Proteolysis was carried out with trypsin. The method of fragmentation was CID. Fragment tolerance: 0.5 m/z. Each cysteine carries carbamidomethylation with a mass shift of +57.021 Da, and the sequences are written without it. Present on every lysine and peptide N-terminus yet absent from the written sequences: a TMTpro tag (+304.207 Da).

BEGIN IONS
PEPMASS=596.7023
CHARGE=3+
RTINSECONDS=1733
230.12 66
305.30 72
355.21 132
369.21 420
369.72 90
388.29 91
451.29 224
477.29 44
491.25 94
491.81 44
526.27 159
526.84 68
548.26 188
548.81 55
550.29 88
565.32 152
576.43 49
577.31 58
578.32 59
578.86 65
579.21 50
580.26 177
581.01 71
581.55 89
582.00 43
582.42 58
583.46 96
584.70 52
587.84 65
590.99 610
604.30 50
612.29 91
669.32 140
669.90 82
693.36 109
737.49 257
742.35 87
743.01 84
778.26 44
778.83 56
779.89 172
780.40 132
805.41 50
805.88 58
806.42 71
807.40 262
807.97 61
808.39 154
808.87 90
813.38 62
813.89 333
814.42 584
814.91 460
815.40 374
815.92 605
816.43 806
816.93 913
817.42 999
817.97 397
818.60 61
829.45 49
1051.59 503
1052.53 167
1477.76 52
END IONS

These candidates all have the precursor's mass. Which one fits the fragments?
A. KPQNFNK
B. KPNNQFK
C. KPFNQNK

The answer is C, KPFNQNK. Matches (b and y ions) = 9 for A, 7 for B and 13 for C.

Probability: 0.99
Fragment assignments:
  451.29 y1
  565.32 y2
  693.36 y3
  807.40 y4
  1051.59 y6
  526.27 y6++
  737.49 b1
  369.21 b1++
  491.25 b3++
  548.81 b4++
  612.29 b5++
  669.32 b6++
  817.42 b2-NH3
  590.99 precursor-H2O+++
  1052.53 y6 M+1